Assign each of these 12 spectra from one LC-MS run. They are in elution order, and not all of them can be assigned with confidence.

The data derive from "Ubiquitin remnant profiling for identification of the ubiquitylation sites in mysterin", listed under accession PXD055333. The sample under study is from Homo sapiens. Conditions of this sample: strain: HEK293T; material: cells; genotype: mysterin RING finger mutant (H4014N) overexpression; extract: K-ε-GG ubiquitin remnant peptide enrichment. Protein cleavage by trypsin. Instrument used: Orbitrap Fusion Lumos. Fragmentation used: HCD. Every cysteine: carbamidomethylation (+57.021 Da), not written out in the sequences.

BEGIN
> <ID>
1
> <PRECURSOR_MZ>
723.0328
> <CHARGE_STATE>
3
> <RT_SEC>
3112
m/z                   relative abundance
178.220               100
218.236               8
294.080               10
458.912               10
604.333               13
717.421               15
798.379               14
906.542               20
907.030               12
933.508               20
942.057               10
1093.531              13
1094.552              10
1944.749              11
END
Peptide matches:
- LKTEK[+114.0429]QMTCTDINTLTR (45%)
- LK[+114.0429]TEKQMTCTDINTLTR (40%)
The site of the modification is ambiguous.
What each peak is for the first candidate: 604.333: y5; 717.421: y6; 933.508: y8; 1093.531: y9

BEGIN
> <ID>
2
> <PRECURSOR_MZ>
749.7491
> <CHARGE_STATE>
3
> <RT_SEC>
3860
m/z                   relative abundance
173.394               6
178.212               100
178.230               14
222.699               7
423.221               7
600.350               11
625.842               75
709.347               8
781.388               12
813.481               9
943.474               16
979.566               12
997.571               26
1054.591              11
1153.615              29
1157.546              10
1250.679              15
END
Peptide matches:
- KLLSK[+114.0429]EPSPPIDEVINTPR (50%)
- K[+114.0429]LLSKEPSPPIDEVINTPR (40%)
The site of the modification is ambiguous.
What each peak is for the first candidate: 600.350: y5; 625.842: y11++; 813.481: b6; 943.474: y8; 979.566: b8-H2O; 997.571: b8; 1153.615: y10; 1250.679: y11

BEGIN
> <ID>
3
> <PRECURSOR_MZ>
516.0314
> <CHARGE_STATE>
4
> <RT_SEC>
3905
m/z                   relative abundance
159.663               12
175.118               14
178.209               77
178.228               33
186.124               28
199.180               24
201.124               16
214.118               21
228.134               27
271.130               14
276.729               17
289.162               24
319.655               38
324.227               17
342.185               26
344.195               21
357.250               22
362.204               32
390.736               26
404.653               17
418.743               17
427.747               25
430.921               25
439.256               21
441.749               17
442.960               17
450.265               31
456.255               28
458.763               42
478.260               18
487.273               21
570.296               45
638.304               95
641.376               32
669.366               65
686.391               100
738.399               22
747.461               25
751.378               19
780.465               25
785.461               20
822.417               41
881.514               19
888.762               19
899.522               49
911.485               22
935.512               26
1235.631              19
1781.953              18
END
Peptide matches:
- INVCVGQK[+114.0429]IIALPHDNR (99%)
PTMs: a diglycine remnant of ubiquitin on K8; Error: +0.8 ppm; Explained intensity: 24%; Backbone bonds with an ion: 10 of 16; Residues the ladder does not order: I1-N2, V3-V5, G6-Q7, K8-I9, H14-D15
What each peak is: 175.118: y1; 228.134: b2; 271.130: y4++; 289.162: y2; 319.655: y5++; 430.921: y10+++; 638.304: y5; 738.399: y12++; 751.378: y6; 822.417: y7; 935.512: y8

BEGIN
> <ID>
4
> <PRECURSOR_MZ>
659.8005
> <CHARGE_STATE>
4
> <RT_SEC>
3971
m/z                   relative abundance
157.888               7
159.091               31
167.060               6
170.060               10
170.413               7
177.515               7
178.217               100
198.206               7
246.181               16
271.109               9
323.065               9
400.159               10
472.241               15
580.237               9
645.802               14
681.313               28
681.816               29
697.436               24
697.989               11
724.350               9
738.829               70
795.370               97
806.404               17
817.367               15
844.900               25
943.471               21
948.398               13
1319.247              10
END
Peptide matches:
- WTEECK[+114.0429]VLDAESMHDCVSVVK (90%)
PTMs: a diglycine remnant of ubiquitin on K6; Error: +0.5 ppm; Explained intensity: 63%; Backbone bonds with an ion: 9 of 20; Residues the ladder does not order: T2-K6, E11-M13, D15-V19, V20-K21
What each peak is: 159.091: immonium W; 246.181: y2; 472.241: y8++; 645.802: y11++; 681.313: y12++; 681.816: y12++ iso1; 738.829: y13++; 795.370: y14++; 806.404: y7; 817.367: y20+++; 844.900: y15++; 943.471: y8; 948.398: b6

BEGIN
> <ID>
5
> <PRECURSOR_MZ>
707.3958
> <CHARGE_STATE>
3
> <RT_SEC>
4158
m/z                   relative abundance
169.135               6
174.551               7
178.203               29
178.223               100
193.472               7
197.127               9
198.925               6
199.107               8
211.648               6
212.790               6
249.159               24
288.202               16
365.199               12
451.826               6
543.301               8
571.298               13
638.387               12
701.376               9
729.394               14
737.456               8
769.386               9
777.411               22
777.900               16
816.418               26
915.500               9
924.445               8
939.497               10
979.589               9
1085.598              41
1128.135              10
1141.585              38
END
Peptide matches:
- VPLSVQLK[+114.0429]PEVSPTQDIR (90%)
PTMs: a diglycine remnant of ubiquitin on K8; Error: +0.9 ppm; Explained intensity: 34%; Backbone bonds with an ion: 7 of 17; Residues the ladder does not order: V1-P2, L3-L7, P9-E10, P13-D16, I17-R18
What each peak is: 169.135: a2; 197.127: b2; 288.202: y2; 365.199: y6++; 571.298: y10++; 638.387: internal-PLSVQL; 729.394: y6; 737.456: b7; 816.418: y7; 915.500: y8; 979.589: b8; 1141.585: y10

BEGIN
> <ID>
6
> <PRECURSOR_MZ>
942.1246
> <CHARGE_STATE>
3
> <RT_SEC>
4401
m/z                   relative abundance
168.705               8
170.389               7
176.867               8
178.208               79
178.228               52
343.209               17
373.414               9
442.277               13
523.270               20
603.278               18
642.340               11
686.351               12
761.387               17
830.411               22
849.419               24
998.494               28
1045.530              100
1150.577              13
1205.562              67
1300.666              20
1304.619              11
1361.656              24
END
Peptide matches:
- AGATASK[+114.0429]EPPLYYGVCPVYEDVPAR (90%)
PTMs: a diglycine remnant of ubiquitin on K7; Error: -0.6 ppm; Explained intensity: 60%; Backbone bonds with an ion: 10 of 24; Residues the ladder does not order: A1-E8, P9-Y12, P17-V18, E20-D21, P23-R25
What each peak is: 343.209: y3; 442.277: y4; 523.270: y9++; 603.278: y10++; 686.351: y6; 830.411: b8; 849.419: y7; 1045.530: y9; 1205.562: y10; 1300.666: b12; 1304.619: y11; 1361.656: y12

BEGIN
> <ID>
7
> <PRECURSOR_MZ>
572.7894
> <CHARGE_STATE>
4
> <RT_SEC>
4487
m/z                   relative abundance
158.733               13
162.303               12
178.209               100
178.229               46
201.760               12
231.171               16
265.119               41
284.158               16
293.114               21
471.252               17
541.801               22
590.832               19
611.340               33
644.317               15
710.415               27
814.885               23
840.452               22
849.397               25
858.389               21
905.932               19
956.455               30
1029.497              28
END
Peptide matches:
- TMDRFDDHK[+114.0429]GPTISLTQIV (60%)
- something unlisted (40%)
What each peak is: 231.171: y2; 814.885: b13++; 849.397: b14-H2O++; 858.389: b14++; 905.932: b15-H2O++; 956.455: b16-H2O++; 1029.497: b17++

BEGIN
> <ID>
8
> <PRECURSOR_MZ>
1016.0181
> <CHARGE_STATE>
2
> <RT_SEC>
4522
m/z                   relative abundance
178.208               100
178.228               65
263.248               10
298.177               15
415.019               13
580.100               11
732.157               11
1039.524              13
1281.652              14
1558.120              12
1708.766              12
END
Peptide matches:
- TTIFTDAK[+114.0429]ESSTVFELK (60%)
- something unlisted (40%)
What each peak is: 298.177: b3-H2O; 1039.524: y9; 1281.652: y10

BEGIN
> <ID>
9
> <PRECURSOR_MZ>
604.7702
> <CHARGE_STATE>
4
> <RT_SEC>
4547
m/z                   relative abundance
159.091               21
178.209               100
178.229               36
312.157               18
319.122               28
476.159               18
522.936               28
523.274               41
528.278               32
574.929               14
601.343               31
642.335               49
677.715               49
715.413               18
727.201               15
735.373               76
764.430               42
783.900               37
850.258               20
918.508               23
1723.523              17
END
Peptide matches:
- CWESGDDPWVEHAK[+114.0429]WFPR (90%)
PTMs: a diglycine remnant of ubiquitin on K14; Error: +1.1 ppm; Explained intensity: 49%; Backbone bonds with an ion: 5 of 17; Residues the ladder does not order: C1-E3, S4-D7, V10-E11, H12-R18
What each peak is: 159.091: immonium W; 319.122: a2; 476.159: b3; 522.936: y11+++; 523.274: y11+++ iso1; 528.278: y7++; 642.335: y9++; 735.373: y10++; 783.900: y11++; 850.258: b7

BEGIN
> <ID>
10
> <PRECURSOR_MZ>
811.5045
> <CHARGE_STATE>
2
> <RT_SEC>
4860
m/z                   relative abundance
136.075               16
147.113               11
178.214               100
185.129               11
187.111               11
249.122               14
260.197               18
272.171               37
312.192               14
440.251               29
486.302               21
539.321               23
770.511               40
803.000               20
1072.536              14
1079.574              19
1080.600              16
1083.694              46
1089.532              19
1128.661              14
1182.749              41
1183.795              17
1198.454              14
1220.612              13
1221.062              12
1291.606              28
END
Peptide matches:
- TPLQVAK[+114.0429]GGLGLILK (90%)
PTMs: a diglycine remnant of ubiquitin on K7; Error: +1.1 ppm; Explained intensity: 39%; Backbone bonds with an ion: 6 of 14; Residues the ladder does not order: T1-L3, A6-K7, G8-I13
What each peak is: 147.113: y1; 260.197: y2; 312.192: b3; 440.251: b4; 539.321: b5; 770.511: y8; 803.000: precursor-NH3++; 1083.694: y10; 1182.749: y11

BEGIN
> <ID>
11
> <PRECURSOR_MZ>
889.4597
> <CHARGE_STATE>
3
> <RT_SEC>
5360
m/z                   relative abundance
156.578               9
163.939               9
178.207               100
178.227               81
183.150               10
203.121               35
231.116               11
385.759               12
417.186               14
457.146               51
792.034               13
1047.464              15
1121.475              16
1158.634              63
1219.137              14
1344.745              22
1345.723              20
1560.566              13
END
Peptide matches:
- MVADLVENSYSISVPIFK[+114.0429]QFHK (60%)
- something unlisted (40%)
What each peak is: 203.121: a2; 231.116: b2; 417.186: b4; 1158.634: y8; 1344.745: y10

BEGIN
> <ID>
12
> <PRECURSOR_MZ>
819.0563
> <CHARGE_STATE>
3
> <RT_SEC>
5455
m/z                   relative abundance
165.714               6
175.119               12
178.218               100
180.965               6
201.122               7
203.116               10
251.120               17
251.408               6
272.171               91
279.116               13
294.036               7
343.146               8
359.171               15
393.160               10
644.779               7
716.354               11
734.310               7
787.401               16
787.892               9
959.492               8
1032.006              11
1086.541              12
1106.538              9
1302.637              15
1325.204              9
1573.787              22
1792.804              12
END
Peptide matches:
- FMNPFNMPNLYQK[+114.0429]LESDPR (90%)
PTMs: a diglycine remnant of ubiquitin on K13; Error: +0.4 ppm; Explained intensity: 50%; Backbone bonds with an ion: 7 of 18; Residues the ladder does not order: F1-M2, P4-M7, P8-Y11, Q12-K13, L14-D17
What each peak is: 175.119: y1; 251.120: a2; 272.171: y2; 279.116: b2; 359.171: internal-NPF; 393.160: b3; 716.354: y6; 787.401: y12++; 1032.006: y16++; 1086.541: y8; 1573.787: y12